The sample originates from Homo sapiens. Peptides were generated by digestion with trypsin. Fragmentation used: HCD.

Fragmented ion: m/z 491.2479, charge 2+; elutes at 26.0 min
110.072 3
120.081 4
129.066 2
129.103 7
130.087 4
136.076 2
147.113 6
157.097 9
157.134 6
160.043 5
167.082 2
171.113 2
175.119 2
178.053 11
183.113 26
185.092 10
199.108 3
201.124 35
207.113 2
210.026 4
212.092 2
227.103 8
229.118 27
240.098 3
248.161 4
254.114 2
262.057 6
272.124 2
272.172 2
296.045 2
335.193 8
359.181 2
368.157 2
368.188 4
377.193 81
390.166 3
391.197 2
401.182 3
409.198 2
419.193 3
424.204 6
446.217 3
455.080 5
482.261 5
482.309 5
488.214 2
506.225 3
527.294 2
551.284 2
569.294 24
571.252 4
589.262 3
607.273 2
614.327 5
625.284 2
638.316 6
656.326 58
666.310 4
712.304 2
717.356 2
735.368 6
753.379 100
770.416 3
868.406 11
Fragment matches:
ion	m/z
y(1)	147.113
y(2)	248.161
y(3)	335.193
y(4)	482.261
y(5)	569.294
y(6)	656.326
y(7)	753.379
y(7)^2+	377.193
y(8)	868.406
b(2)	229.118
y(1)-18	129.103
y(1)-17	130.087
y(5)-18	551.284
y(6)-18	638.316
y(7)-18	735.368
y(7)-18^2+	368.188
a(2)	201.124
internal PS-28	157.097
internal PS-18	167.082
internal PS	185.092
internal PSS-18	254.114
internal PSS	272.124
internal PSSF	419.193
internal PSSFS	506.225
internal PSSFST	607.273
F immonium	120.081
Ranking:
#1 LDPSSFSTK (prob. 99%)
Elemental formula: C43H68N10O16
Calculated monoisotopic mass: 980.4815 Da
Intensity explained: 73%
Bond coverage: 8 of 8
Source protein: Kinesin-like protein KIF18A (KIF18A, Q8NI77)
Organism: Homo sapiens
Neutral mass: 980.481 Da
Residues the ladder does not order: none